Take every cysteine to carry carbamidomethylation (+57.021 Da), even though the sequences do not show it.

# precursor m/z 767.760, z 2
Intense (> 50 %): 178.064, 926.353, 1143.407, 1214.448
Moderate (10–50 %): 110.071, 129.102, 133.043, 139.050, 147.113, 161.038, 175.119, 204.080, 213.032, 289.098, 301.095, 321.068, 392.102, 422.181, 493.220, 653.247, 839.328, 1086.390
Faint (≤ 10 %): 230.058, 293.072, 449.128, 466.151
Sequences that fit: {"CCAGCSWCACSR": "99%"}
Modifications: only the fixed ones | Elemental formula: C56H87N21O20S5 | Monoisotopic mass: 1533.5040 Da | Bonds covered: 9 of 11 | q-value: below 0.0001 | Order not fixed by the main ion series: C10-S11
Peak assignments: 1214.45 -> y10; 1143.41 -> y9; 926.35 -> y7; 321.07 -> b2; 133.04 -> a1; 175.12 -> y1; 653.25 -> y5; 839.33 -> y6; 493.22 -> y4; 392.10 -> b3; 1086.39 -> y8; 422.18 -> y3; 289.10 -> int CAG; 449.13 -> b4; 293.07 -> a2

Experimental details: Sample: Dreissena polymorpha. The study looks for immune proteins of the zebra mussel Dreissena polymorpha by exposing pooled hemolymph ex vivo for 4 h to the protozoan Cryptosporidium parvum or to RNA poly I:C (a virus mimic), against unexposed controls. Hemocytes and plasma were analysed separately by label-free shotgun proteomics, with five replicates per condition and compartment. Digestion of the proteins employed trypsin. Run on Q Exactive HF.